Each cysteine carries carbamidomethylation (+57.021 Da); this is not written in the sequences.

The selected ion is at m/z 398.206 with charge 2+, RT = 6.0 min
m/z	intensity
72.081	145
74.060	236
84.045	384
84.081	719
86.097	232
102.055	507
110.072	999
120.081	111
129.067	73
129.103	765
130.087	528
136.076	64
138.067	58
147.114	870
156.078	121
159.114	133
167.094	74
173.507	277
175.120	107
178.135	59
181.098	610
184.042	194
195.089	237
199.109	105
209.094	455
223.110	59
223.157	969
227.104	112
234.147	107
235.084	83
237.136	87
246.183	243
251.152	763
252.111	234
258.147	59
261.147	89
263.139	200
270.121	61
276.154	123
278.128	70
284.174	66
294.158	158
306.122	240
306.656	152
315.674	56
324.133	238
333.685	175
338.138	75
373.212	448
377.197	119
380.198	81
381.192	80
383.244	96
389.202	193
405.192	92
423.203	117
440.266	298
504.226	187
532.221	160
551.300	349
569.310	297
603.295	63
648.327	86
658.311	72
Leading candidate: EPEGHVK
Estimated confidence: near certain, 99%
Molecular formula: C34H54N10O12
Organism: Saccharomyces cerevisiae
Measured neutral mass: 794.397 Da
Order not fixed by the main ion series: none
Fragment annotation:
immonium V 72.081
immonium E-H2O 84.045
immonium K-NH3 84.081
a1+ 102.055
immonium H 110.072
y1-H2O+ 129.103
y1-NH3+ 130.087
y1+ 147.114
a2+ 199.109
b2-H2O+ 209.094
b2+ 227.104
y2+ 246.183
y5-H2O++ 276.154
int. GHV 294.158
int. EGH-H2O 306.122
int. EGH 324.133
y6++ 333.685
b3-H2O+ 338.138
y3+ 383.244
precursor-H2O++ 389.202
int. EGHV 423.203
y4+ 440.266
b5-H2O+ 532.221
y5-H2O+ 551.300
y5+ 569.310

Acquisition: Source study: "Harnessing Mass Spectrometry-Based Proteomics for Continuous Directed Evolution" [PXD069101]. This one is from Saccharomyces cerevisiae. Sample conditions: method: nano C18 LC, Orbitrap Fusion DDA, label-free. Cleaved with trypsin. Note that fragmentation was by HCD.